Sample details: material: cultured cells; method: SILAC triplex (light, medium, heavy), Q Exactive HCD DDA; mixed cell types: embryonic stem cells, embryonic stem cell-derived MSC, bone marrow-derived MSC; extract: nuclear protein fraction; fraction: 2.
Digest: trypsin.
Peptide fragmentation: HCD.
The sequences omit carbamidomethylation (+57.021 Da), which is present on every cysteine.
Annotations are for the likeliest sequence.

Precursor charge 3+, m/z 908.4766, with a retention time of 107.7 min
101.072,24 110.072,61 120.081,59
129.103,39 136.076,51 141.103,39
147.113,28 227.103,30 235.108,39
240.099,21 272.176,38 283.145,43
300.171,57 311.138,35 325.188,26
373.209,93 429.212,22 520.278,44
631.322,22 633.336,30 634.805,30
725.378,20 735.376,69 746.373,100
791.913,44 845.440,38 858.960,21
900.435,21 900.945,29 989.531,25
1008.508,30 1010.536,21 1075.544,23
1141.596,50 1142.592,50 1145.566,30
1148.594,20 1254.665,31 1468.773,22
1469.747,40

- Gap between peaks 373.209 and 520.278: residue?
  The spacing comes out at 147.069. That corresponds to phenylalanine (F), residue mass 147.068.

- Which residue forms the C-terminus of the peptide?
  Lysine (K)

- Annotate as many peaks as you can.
  101.07  Q immonium
110.07  H immonium
120.08  F immonium
129.10  y1-18
136.08  Y immonium
147.11  y1
227.10  int PE
272.18  a2
300.17  b2
325.19  int PVQ
373.21  y3
429.21  b3
520.28  y4
735.38  y12^2+
746.37  y6
791.91  y13^2+
845.44  y7
989.53  b17^2+
1008.51  y8
1141.60  b10
1142.59  b10 M+1
1145.57  y9
1254.67  b11
1469.75  y12

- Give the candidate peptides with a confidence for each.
  - LWEAGKLDLDIPVQHYVPEFPEK, high, 99%